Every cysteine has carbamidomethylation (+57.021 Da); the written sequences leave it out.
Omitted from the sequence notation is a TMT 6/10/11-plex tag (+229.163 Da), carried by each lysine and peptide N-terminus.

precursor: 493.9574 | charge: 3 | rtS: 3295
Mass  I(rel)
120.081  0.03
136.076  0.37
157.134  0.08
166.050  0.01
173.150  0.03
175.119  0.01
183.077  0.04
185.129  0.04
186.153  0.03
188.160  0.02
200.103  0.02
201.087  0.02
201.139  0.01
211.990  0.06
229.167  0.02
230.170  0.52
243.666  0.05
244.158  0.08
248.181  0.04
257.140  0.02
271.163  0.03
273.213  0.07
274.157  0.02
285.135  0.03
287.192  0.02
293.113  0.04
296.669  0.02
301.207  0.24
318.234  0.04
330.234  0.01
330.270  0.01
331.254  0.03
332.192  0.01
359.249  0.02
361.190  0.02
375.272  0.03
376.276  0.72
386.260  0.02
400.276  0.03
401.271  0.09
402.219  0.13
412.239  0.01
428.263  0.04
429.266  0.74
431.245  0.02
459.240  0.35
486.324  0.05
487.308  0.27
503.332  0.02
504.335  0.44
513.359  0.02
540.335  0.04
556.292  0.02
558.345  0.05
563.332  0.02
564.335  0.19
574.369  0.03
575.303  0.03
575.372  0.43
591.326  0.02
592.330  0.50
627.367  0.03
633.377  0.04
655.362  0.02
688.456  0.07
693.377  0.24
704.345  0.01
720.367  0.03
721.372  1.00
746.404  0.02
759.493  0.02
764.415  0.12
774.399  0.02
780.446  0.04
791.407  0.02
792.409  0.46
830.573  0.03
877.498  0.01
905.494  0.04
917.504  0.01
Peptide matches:
1. AQYEALAQK: 0.99
PTMs: only the fixed ones; Elemental formula: C61[13C]8H112N14[15N]2O19; Monoisotopic mass: 1478.8499 Da; Error: +0.3 ppm; Explained intensity: 81%; Backbone bonds with an ion: 8 of 8; Protein: Keratin, type I cytoskeletal 18 (Krt18, P05784); Position in protein: 247-255; Stretches of unproven order: none
Peak identities:
| m/z | ion |
|---|---|
| 376.276 | y1 |
| 504.335 | y2 |
| 575.372 | y3 |
| 688.456 | y4 |
| 759.493 | y5 |
| 301.207 | b1 |
| 429.266 | b2 |
| 592.330 | b3 |
| 721.372 | b4 |
| 792.409 | b5 |
| 905.494 | b6 |
| 359.249 | y1-NH3 |
| 486.324 | y2-H2O |
| 487.308 | y2-NH3 |
| 244.158 | y2-NH3++ |
| 558.345 | y3-NH3 |
| 412.239 | b2-NH3 |
| 575.303 | b3-NH3 |
| 704.345 | b4-NH3 |
| 774.399 | b5-H2O |
| 273.213 | a1 |
| 401.271 | a2 |
| 564.335 | a3 |
| 693.377 | a4 |
| 764.415 | a5 |
| 877.498 | a6 |
| 157.134 | int. AL-CO |
| 183.077 | int. EA-H2O |
| 185.129 | int. AL |
| 200.103 | int. AQ |
| 201.087 | int. EA |
| 293.113 | int. YE |
| 136.076 | immonium Y |
| 230.170 | cleaved tag |
Another precursor seems to contribute: GDGPVQGTIHFEQK (4+, m/z 493.52): b2 402.219, b3 459.240, b4 556.292, y3 633.377, b5 655.362, y4 780.446, y5 917.504

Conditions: Organism of origin: Mus musculus. Experimental condition: material: liver. The digesting enzyme was trypsin. Acquisition was done on Q Exactive HF.